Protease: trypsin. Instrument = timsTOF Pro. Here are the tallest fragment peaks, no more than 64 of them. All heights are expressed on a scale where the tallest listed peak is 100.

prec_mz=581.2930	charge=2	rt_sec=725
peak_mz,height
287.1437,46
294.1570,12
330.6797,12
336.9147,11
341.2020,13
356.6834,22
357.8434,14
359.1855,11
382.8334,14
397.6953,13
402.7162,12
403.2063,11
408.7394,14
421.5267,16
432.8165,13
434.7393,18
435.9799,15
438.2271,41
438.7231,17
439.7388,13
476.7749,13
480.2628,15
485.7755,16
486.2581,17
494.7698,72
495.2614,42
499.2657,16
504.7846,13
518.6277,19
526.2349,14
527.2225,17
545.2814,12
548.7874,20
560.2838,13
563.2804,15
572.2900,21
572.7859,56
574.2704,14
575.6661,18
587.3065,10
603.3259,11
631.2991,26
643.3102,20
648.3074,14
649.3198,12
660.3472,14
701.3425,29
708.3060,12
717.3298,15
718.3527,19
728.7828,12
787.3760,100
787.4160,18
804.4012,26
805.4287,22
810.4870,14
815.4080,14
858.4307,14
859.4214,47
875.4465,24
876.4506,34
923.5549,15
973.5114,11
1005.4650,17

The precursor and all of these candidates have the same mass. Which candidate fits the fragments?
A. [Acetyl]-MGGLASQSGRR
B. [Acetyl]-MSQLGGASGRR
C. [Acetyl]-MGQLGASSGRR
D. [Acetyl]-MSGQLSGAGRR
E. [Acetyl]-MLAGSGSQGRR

Answer: E
Ion types: b and y; matched: 2 for A, 4 for B, 1 for C, 2 for D and 8 for E.

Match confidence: 0.99
Peaks accounted for:
603.3259: y5
660.3472: y6
330.6797: y6^2
804.4012: y8
875.4465: y9
438.2271: y9^2
494.7698: y10^2
287.1437: b2
499.2657: y4-17
787.3760: y8-17
858.4307: y9-17
486.2581: y10-17^2
572.2900: p-18^2
572.7859: p-17^2